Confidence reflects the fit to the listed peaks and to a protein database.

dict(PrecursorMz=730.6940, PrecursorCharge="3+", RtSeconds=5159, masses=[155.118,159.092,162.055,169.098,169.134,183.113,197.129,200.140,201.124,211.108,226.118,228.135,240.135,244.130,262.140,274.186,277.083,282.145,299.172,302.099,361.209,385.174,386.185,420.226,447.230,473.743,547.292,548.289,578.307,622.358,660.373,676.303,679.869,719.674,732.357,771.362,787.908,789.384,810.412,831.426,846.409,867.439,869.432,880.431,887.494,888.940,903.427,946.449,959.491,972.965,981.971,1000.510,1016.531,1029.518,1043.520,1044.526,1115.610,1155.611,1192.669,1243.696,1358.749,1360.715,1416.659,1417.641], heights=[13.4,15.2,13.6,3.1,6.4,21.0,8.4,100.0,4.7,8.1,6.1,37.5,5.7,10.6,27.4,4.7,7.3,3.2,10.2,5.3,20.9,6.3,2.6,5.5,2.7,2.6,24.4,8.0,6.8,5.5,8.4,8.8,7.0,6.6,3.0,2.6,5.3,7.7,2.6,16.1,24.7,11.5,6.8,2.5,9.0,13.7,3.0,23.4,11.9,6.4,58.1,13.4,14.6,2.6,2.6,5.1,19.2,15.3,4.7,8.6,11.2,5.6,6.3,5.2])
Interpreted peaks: 262.14 = y2, 361.21 = y3, 547.29 = y4, 660.37 = y5, 887.49 = y7, 1016.53 = y8, 1115.61 = y9, 1243.70 = y10, 622.36 = y10++, 1358.75 = y11, 679.87 = y11++, 787.91 = y13++, 831.43 = y14++, 888.94 = y15++, 946.45 = y16++, 981.97 = y17++, 228.14 = b2, 299.17 = b3, 244.13 = y2-H2O, 880.43 = y15-NH3++, 972.97 = y17-H2O++, 1029.52 = y18-H2O++, 211.11 = b2-NH3, 282.15 = b3-NH3, 200.14 = a2, 302.10 = int(ADD), 159.09 = immonium W
Rank 1: NLADDSSEN[+0.9840]KVENLLWVDK, confident
Mods: deamidation on N9
Calculated monoisotopic mass: 2189.0488 Da
Species: Homo sapiens
Residues whose order the peaks leave open: N1-L2, S7-E8, N13-L14, D18-K19

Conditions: The sample under study is from Homo sapiens. Sample details: method: label-free. Digest: trypsin. Fragmentation technique: HCD.